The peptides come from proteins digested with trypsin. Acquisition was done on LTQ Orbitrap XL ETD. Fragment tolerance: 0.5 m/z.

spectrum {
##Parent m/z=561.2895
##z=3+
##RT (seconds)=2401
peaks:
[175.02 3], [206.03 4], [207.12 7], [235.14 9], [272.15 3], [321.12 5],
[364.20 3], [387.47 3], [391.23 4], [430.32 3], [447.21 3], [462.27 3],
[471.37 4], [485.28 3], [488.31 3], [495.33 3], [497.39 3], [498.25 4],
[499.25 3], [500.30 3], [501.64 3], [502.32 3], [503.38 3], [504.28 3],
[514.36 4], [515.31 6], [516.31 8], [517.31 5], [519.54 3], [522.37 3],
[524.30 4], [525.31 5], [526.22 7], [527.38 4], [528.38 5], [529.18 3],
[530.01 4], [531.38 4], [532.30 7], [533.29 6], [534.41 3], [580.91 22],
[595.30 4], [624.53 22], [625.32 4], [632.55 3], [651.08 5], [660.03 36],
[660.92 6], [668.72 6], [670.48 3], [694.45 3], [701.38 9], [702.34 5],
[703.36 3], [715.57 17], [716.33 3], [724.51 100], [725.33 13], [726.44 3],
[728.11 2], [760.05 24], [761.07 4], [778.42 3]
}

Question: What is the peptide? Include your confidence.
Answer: YAEASPGLDQYAIRK
Certainty: confident
Other contenders: nothing close

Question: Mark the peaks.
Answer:
mz,ion
778.42,y6+
580.91,y10++
624.53,y11++
660.03,y12++
724.51,y13++
760.05,y14++
235.14,b2+
364.20,b3+
522.37,b5+
715.57,y13-H2O++
207.12,a2+

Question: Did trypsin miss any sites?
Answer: Yes; the enzyme missed 1, after R14.

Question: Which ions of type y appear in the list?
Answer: y6, y10, y11, y12, y13 and y14.